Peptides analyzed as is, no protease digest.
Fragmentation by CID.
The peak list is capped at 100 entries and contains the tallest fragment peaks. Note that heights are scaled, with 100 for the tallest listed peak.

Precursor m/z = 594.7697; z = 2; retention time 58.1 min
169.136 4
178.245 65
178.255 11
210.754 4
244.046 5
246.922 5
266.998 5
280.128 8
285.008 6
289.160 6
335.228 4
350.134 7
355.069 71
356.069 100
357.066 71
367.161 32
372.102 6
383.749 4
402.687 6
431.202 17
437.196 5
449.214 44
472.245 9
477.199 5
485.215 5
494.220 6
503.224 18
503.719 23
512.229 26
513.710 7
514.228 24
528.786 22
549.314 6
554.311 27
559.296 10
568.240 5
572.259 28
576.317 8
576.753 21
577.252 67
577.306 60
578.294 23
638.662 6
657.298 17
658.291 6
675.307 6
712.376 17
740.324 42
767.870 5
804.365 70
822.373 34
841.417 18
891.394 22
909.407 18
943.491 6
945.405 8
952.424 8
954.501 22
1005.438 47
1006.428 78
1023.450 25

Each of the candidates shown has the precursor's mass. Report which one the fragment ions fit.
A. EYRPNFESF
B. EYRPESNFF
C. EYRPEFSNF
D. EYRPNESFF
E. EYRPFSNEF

EYRPEFSNF (C). Matching b and y ions: 4 for A, 6 for B, 10 for C, 4 for D and 4 for E.

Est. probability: 0.99
Interpreted peaks: 280.128 -> y2 | 367.161 -> y3 | 514.228 -> y4 | 740.324 -> y6 | 449.214 -> b3 | 675.307 -> b5 | 822.373 -> b6 | 909.407 -> b7 | 1023.450 -> b8 | 512.229 -> b8^2+ | 350.134 -> y3-17 | 431.202 -> b3-18 | 657.298 -> b5-18 | 804.365 -> b6-18 | 402.687 -> b6-18^2+ | 891.394 -> b7-18 | 1005.438 -> b8-18 | 1006.428 -> b8-17 | 503.224 -> b8-18^2+ | 503.719 -> b8-17^2+
Probably mixed in: SM(ox)LEYFINR (2+), giving 289.160 -> y2 | 477.199 -> b4 | 549.314 -> y4 | 712.376 -> y5 | 841.417 -> y6 | 954.501 -> y7